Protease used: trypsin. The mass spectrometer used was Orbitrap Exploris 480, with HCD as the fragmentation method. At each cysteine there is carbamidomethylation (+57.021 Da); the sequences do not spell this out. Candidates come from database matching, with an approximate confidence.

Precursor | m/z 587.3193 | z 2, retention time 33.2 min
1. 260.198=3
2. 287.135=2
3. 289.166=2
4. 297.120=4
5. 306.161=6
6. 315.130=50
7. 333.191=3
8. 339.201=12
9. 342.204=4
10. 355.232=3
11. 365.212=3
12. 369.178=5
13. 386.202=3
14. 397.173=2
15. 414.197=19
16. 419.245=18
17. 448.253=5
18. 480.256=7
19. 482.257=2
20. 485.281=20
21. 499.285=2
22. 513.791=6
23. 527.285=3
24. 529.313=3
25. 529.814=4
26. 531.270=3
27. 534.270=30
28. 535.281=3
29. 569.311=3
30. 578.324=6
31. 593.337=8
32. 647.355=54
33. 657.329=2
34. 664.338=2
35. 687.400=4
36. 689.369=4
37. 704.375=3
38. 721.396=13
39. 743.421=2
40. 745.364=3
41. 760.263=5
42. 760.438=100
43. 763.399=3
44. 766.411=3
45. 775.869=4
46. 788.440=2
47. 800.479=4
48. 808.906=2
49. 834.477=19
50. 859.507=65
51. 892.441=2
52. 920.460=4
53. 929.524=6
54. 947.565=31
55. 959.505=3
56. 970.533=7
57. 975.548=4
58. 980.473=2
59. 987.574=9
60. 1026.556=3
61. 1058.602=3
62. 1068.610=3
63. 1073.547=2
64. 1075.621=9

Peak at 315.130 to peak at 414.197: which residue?
The gap is 99.067, which matches valine (V), residue mass 99.068.

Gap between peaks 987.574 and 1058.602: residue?
Taking the difference yields 71.028, in agreement with alanine (A), residue mass 71.037.

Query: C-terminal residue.
That is arginine (R).

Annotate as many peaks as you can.
306.161 → y2
419.245 → y3
534.270 → y4
647.355 → y5
760.438 → y6
859.507 → y7
987.574 → y8
1058.602 → y9
315.130 → b3
414.197 → b4
527.285 → b5
743.421 → y6-NH3
970.533 → y8-NH3
485.281 → y8-H2O^2
297.120 → b3-H2O
397.173 → b4-NH3
287.135 → a3
386.202 → a4
499.285 → a5
342.204 → internal-LLD

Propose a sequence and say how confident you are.
1. DAQVLLDLMR: near certain